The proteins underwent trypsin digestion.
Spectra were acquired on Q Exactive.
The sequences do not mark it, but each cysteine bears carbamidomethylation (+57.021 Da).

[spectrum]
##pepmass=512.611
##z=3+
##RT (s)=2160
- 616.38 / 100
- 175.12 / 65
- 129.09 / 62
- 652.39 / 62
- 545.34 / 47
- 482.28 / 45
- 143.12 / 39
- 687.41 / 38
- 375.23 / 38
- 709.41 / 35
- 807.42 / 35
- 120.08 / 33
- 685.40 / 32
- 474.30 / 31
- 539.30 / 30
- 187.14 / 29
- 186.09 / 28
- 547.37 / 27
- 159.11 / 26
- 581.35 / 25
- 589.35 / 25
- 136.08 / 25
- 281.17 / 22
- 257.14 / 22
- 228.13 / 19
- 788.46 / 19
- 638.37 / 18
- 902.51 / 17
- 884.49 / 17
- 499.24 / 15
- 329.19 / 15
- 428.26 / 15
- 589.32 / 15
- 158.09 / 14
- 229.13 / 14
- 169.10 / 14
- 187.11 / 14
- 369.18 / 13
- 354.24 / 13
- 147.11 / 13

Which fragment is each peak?
175.12 [y1 +R] | 375.23 [y3 +TV] | 474.30 [y4 +V] | 545.34 [y5 +A] | 616.38 [y6 +A] | 687.41 [y7 +A] | 788.46 [y8 +T] | 902.51 [y9 +N] | 186.09 [b3 +AGG] | 884.49 [y9-18] | 158.09 [a3] | 136.08 [immonium Y]

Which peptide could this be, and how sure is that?
AGGAYTLNTAAAVTVR
Assignment confidence: 0.99

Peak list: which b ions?
b3.

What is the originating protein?
60S ribosomal protein L37a (LOC112284322, A0A2K1JT90, Physcomitrium patens), residues 111 to 126.